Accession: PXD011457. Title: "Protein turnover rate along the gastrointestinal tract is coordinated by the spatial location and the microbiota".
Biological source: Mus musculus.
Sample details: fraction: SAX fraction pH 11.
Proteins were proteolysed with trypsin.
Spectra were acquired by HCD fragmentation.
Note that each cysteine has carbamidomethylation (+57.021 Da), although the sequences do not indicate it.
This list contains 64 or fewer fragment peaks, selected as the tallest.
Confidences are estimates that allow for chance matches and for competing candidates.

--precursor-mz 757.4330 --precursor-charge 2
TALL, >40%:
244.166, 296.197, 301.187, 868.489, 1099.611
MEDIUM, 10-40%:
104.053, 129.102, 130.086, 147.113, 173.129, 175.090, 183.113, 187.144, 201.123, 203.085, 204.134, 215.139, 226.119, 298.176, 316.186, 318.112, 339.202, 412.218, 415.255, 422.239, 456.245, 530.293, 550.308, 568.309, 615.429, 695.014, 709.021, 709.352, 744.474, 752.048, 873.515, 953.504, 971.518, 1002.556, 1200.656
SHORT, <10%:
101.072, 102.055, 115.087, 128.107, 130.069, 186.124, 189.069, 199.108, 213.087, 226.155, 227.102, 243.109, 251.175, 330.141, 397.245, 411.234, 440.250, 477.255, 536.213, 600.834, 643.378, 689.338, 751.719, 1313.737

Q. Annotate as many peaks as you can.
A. y(9)+ (1099.611); b(3)-H2O+ (296.197); b(2)+ (201.123); y(9)++ (550.308); b(2)-H2O+ (183.113); a(2)+ (173.129); y(1)-H2O+ (129.102); y(1)+ (147.113); y(7)+ (873.515); y(1)-NH3+ (130.086); int(TLT-H2O) (298.176); y(8)+ (1002.556); y(10)+ (1200.656); y(5)+ (615.429); y(6)+ (744.474); int(TLT) (316.186); b(4)+ (415.255); y(10)++ (600.834); b(4)-H2O+ (397.245); y(11)+ (1313.737); E immonium (102.055)

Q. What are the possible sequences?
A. VTLTPEEEARLKK (99%)
Looks chimeric with: MADSGGQPQLTQPGK (2+), giving b(2)+ (203.085); y(2)+ (204.134); y(3)+ (301.187); b(3)+ (318.112); y(5)+ (530.293); y(6)+ (643.378); y(8)+ (868.489)